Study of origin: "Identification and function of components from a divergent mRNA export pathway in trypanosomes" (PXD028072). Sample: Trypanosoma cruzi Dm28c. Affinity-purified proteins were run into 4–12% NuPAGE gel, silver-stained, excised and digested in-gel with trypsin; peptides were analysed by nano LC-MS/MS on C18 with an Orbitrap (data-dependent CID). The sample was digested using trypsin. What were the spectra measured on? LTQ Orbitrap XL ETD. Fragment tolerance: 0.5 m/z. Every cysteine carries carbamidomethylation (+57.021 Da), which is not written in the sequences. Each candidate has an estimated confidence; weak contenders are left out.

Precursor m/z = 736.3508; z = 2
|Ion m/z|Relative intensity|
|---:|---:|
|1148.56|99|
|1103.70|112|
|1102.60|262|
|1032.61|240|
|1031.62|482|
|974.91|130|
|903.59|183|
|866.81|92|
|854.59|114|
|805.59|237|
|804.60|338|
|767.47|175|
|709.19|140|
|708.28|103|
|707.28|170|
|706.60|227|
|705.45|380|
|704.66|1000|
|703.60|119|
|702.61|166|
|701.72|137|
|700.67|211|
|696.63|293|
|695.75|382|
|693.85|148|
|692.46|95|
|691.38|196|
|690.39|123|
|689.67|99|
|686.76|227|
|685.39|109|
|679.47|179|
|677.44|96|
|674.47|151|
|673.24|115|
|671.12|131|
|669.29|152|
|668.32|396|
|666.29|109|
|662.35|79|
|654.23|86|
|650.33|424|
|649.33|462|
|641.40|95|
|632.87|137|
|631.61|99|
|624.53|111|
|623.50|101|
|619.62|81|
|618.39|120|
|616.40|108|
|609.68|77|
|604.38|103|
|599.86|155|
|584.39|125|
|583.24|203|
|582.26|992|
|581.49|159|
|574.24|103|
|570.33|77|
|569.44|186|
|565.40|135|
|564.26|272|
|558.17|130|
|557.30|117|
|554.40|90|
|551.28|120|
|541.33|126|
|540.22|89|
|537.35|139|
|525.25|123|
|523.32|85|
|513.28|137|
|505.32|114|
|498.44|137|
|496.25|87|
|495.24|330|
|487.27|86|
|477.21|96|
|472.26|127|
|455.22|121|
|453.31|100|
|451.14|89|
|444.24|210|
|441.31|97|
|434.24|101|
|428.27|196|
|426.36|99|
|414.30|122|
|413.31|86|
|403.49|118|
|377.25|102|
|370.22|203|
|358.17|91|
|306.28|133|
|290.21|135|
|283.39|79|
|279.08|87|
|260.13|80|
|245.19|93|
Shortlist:
* [+27.9949]-M[+15.9949]GHAGAVVSGGQGTAK, 85%
Mods: formylation on the N-terminus and oxidation on M1; Elemental formula: C59H98N20O22S; Calculated monoisotopic mass: 1470.6885 Da; Precursor mass error: -1.0 ppm; Matched intensity: 25%; Order not fixed by the main ion series: G2-H3, G5-A6, G10-K16
Ion assignments: 370.22 -> b3 | 441.31 -> b4 | 541.33 -> a6 | 551.28 -> b6-H2O | 569.44 -> b6 | 570.33 -> b6 iso1 | 618.39 -> y7 | 649.33 -> y15²⁺ | 668.32 -> b7 | 669.29 -> b7 iso1 | 705.45 -> y8 | 706.60 -> y8 iso1 | 767.47 -> b8 | 804.60 -> y9 | 903.59 -> y10 | 1031.62 -> y12 | 1032.61 -> y12 iso1 | 1102.60 -> y13 | 1103.70 -> y13 iso1